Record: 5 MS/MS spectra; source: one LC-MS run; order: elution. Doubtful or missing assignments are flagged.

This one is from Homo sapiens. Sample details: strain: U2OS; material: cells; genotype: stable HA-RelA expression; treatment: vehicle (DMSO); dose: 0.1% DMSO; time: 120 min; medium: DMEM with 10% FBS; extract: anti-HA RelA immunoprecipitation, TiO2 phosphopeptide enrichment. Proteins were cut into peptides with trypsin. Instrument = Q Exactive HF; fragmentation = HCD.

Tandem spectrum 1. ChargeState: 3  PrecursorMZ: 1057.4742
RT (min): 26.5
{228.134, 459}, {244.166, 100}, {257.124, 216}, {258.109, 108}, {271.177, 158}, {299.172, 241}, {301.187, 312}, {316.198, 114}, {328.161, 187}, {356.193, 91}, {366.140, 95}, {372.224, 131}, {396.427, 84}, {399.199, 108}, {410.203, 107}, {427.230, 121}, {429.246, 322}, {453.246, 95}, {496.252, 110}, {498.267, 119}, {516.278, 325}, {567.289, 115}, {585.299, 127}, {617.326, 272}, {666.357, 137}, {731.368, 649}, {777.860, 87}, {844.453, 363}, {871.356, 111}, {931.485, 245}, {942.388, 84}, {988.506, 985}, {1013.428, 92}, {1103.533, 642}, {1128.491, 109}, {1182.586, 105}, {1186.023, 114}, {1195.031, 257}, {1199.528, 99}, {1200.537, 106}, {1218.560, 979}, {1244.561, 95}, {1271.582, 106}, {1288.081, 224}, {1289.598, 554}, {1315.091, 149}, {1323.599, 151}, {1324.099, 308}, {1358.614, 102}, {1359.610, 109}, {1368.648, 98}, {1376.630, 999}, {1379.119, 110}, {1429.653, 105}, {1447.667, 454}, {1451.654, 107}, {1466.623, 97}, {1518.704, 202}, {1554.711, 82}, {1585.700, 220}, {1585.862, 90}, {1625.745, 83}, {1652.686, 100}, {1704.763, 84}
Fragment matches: {"y2 +PK": 244.17, "y3 +G": 301.19, "y4 +A": 372.22, "y5 +G": 429.25, "y6 +S": 516.28, "y7 +T": 617.33, "y8 +N": 731.37, "y9 +L": 844.45, "y10 +S": 931.49, "y11 +G": 988.51, "y12 +D": 1103.53, "y13 +D": 1218.56, "y14 +A": 1289.60, "y15 +S": 1376.63, "y16 +A": 1447.67, "y17 +A": 1518.70, "y19 +GE": 1704.76, "b3 +AVG": 228.13, "b4 +A": 299.17, "b5 +Q": 427.23, "b6 +A": 498.27, "b7 +S": 585.30, "b15": 1466.62, "b17 +GE": 1652.69, "y14-H2O": 1271.58, "y15-H2O": 1358.61, "y15-NH3": 1359.61, "y16-H2O": 1429.65, "y26-H3PO4++": 1195.03, "y27-H3PO4++": 1244.56, "y28-H3PO4++": 1288.08, "y29-H3PO4++": 1323.60, "y32-H3PO4++": 1451.65, "b5-NH3": 410.20, "b7-H2O": 567.29, "b8-H2O": 666.36, "b13-H3PO4": 1182.59, "b15-H3PO4": 1368.65, "b17-H3PO4": 1554.71, "b17-H3PO4++": 777.86, "b18-H3PO4": 1625.75, "a4": 271.18, "prec++": 1585.70, "int GAQ": 257.12, "int GEA": 258.11, "int GAQA": 328.16, "int VGAQ": 356.19, "y29-H3PO4++ M+1": 1324.10}
Leading candidate: AVGAQASVGSRS[Phospho]EGEGEAASADDGSLNTSGAGPK [low, 50%]; or AVGAQASVGS[Phospho]RSEGEGEAASADDGSLNTSGAGPK [low, 50%]
Localization is not certain.

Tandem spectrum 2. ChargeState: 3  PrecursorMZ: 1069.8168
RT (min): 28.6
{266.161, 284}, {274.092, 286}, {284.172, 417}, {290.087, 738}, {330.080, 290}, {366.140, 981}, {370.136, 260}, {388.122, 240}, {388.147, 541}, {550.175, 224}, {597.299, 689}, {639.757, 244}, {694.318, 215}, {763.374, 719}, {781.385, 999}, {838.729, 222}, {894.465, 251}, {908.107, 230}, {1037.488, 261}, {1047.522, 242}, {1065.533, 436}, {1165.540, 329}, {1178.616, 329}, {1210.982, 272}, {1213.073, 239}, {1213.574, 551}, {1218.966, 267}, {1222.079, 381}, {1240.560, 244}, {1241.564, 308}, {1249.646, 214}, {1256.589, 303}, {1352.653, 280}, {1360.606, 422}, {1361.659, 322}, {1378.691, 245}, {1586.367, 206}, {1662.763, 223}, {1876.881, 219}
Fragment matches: {"y2 +HK": 284.17, "y5 +PSE": 597.30, "y7 +PS": 781.39, "y8 +L": 894.47, "y10 +GN": 1065.53, "y11 +L": 1178.62, "y12 +A": 1249.65, "y13 +E": 1378.69, "y23++": 1222.08, "b5": 388.15, "y2-H2O": 266.16, "y7-H2O": 763.37, "y10-H2O": 1047.52, "y13-NH3": 1361.66, "y23-H2O++": 1213.07, "y24-H3PO4++": 1256.59, "b5-H2O": 370.14, "b25-H3PO4++": 1213.57}
Leading candidate: GGDSAPLS[Phospho]PGDKEDASHQEALGNLPSPSEHK [high, 85%]
Monoisotopic mass: 3206.4153 Da; Bond coverage: 10 of 30; Order taken from the database: G1-A5, P6-S8, P9-Q18, G22-N23, P25-S26, P27-E29, H30-K31

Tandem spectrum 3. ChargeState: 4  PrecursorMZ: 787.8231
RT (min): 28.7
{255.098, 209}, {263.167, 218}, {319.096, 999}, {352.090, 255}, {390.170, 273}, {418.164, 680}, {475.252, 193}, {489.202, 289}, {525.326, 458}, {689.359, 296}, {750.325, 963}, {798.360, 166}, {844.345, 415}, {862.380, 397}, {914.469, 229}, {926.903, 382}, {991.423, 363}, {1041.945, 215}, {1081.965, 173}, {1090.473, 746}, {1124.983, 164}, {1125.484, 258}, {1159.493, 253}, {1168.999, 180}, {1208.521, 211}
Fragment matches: {"y4": 525.33, "y4++": 263.17, "y8++": 475.25, "y14++": 862.38, "y15++ +E": 926.90, "y16++ +E": 991.42, "y17++ +T": 1041.95, "y18++ +P": 1090.47, "y21+++ +PSS[Phospho]": 844.35, "b2 +[Acetyl]-M[Oxidation]E": 319.10, "b3 +V": 418.16, "b4 +A": 489.20, "y18-NH3++": 1081.97, "y19-H3PO4++": 1124.98, "b2-CH4SO": 255.10, "a3": 390.17, "int PSS[Phospho]": 352.09, "y19-H3PO4++ M+1": 1125.48}
Leading candidate: [Acetyl]-M[Oxidation]EVAEPSS[Phospho]PTEEEEEEEEHSAEPRPR [high, 85%]
Monoisotopic mass: 3147.2500 Da; Bond coverage: 11 of 25; Order taken from the database: M1-E2, P6-S8, H19-E22, P23-R26

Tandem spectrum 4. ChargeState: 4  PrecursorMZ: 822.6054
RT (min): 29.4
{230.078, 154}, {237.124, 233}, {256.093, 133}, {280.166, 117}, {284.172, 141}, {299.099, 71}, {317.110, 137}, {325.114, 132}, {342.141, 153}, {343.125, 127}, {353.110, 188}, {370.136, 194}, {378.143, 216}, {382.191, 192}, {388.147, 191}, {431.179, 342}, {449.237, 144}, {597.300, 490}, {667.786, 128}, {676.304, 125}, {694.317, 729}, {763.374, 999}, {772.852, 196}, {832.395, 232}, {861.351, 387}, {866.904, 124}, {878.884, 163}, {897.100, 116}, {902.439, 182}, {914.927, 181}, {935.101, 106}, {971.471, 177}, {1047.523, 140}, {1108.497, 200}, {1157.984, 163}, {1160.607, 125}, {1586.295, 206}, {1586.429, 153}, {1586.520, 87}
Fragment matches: {"y2 +HK": 284.17, "y5 +PSE": 597.30, "y7 +PS[Phospho]": 861.35, "y7++": 431.18, "b3 +GGD": 230.08, "b4 +S": 317.11, "b5 +A": 388.15, "y7-H3PO4": 763.37, "y7-H3PO4++": 382.19, "y10-H3PO4": 1047.52, "y11-H3PO4": 1160.61, "b4-H2O": 299.10, "b5-H2O": 370.14, "b23-H3PO4++": 1108.50, "int PLS[Phospho]": 378.14}
Leading candidate: GGDSAPLS[Phospho]PGDKEDASHQEALGNLPS[Phospho]PSEHK [moderate, 75%]; or GGDSAPLSPGDKEDAS[Phospho]HQEALGNLPS[Phospho]PSEHK [very low, 10%]
Localization is not certain.

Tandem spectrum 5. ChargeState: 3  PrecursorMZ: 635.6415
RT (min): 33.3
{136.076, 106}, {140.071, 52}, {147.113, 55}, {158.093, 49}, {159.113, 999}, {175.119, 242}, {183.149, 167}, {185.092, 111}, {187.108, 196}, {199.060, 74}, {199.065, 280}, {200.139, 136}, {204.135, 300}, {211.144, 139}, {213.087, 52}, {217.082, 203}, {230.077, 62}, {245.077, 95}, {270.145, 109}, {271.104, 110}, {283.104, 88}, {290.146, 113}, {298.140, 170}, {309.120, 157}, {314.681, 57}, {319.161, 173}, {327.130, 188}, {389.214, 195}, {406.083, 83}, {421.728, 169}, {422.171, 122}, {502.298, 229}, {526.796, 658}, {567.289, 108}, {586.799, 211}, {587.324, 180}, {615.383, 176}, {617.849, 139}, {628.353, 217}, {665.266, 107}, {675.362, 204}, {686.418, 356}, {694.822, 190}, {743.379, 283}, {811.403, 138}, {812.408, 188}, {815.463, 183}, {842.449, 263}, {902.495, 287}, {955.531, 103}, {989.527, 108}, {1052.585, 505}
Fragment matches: {"y1 +R": 175.12, "y5": 628.35, "y5++": 314.68, "y6 +D": 743.38, "y7 +V": 842.45, "y7++": 421.73, "y8 +L": 955.53, "y9 +P": 1052.59, "y9++": 526.80, "y1-NH3": 158.09, "y11-H3PO4++": 617.85, "y12-H3PO4++": 675.36, "b2-H2O": 213.09, "b3-H2O": 327.13}
Leading candidate: ETNLDS[Phospho]LPLVDTHSKR [very high, 99%]
Monoisotopic mass: 1903.9041 Da; Bond coverage: 6 of 15; Order taken from the database: E1-L7, T12-K15